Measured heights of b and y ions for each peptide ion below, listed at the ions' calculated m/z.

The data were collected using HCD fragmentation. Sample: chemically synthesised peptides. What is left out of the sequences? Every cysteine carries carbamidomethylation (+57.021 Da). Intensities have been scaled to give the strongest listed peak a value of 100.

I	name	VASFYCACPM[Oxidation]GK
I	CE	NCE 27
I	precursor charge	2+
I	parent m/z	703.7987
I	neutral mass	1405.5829
# mz	rel. int.	assignment
147.113	3.1	y1
171.113	42.7	b2
204.134	15.0	y2
258.145	32.4	b3
351.170	2.7	y3
405.213	8.6	b4
420.164	5.3	y7++
448.222	73.2	y4
501.696	33.4	y8++
568.277	7.4	b5
575.230	11.3	y9++
608.253	37.2	y5
618.746	15.5	y10++
654.265	6.0	y11++
679.290	55.4	y6
728.307	3.0	b6
799.344	2.8	b7
839.321	100.0	y7
959.375	3.2	b8
1002.384	90.1	y8
1149.453	20.3	y9
1203.463	2.2	b10
1236.485	32.6	y10
1307.522	6.9	y11

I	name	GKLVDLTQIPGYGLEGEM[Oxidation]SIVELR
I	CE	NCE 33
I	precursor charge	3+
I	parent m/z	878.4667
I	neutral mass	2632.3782
# mz	rel. int.	assignment
175.119	50.1	y1
186.124	21.5	b2
288.203	99.3	y2
299.208	13.6	b3
398.276	24.8	b4
417.246	81.7	y3
428.250	2.1	b8++
432.236	6.6	y7++
513.303	21.4	b5
516.314	100.0	y4
525.268	1.6	y9++
589.790	2.1	y10++
626.387	30.4	b6
629.398	34.8	y5
646.332	4.0	y11++
671.872	5.0	b13++
716.430	77.3	y6
727.435	13.8	b7
821.446	1.9	b16++
833.411	76.7	y15++
855.493	52.0	b8
863.466	34.4	y7
889.953	4.8	y16++
968.578	79.8	b9
992.508	13.5	y8
1049.530	86.9	y9
1122.652	7.0	b11
1173.599	1.7	b22++
1178.572	44.8	y10
1285.715	18.7	b12
1291.656	6.5	y11
1342.737	14.9	b13
1348.678	24.0	y12
1455.821	4.2	b14
1511.741	2.4	y13
1568.762	5.1	y14
1584.863	3.7	b15
1665.815	10.0	y15

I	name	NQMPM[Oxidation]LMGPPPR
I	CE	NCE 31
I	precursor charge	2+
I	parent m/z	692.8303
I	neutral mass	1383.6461
# mz	rel. int.	assignment
175.119	11.1	y1
243.109	97.6	b2
272.172	3.4	y2
369.224	3.9	y3
374.149	27.2	b3
384.215	87.5	y7++
466.277	13.7	y4
506.259	35.5	y9++
523.299	28.5	y5
571.780	8.3	y10++
654.339	19.5	y6
767.423	14.6	y7
914.459	3.9	y8
1011.511	100.0	y9
1142.552	25.1	y10